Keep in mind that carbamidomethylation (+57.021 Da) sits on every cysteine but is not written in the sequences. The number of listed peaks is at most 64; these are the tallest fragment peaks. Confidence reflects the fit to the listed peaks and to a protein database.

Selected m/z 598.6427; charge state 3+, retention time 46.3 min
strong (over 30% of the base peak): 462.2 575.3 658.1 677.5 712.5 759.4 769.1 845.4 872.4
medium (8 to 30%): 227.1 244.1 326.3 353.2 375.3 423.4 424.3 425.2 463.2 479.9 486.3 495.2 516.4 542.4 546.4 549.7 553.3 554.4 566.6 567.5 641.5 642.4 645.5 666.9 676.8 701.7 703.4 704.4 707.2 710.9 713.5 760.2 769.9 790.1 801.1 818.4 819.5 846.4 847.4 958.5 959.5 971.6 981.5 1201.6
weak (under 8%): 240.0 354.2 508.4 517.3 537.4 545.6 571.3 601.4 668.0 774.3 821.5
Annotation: y4 = 462.2, y15^2 = 769.1, y14^2 = 712.5, b13-H2O^2 = 658.1, y5 = 575.3, b9-H2O = 845.4, y6 = 703.4, b9-H2O M+1 = 846.4, y12^2 = 641.5, y4 M+1 = 463.2, b3-H2O = 353.2, y7 = 818.4, y13^2 = 676.8, y3 = 375.3, b4-H2O = 424.3, b13^2 = 666.9, y7 M+1 = 819.5, b5-H2O = 495.2, b10-H2O^2 = 479.9, b9-H2O^2 = 423.4, b11^2 = 546.4, b12-H2O = 1201.6, b8-H2O = 774.3, b2-H2O = 240.0, b12-H2O^2 = 601.4
Ranked matches:
- EQLAAAHAAIDQLSAER (0.99)
PTMs: none | Elemental formula: C75H124N24O27 | Monoisotopic mass: 1792.9068 Da | Matched intensity: 53% | Measured neutral mass: 1792.906 Da | Order not fixed by the main ion series: E1-Q2, A6-I10, A15-R17

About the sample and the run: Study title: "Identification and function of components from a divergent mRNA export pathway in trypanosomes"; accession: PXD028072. The sample originates from Trypanosoma cruzi Dm28c. Recorded for this sample: strain: Dm28c; genotype: wild type. Digest: trypsin. Measured on LTQ Orbitrap XL ETD. The fragment scans are low resolution (about ±0.5 m/z).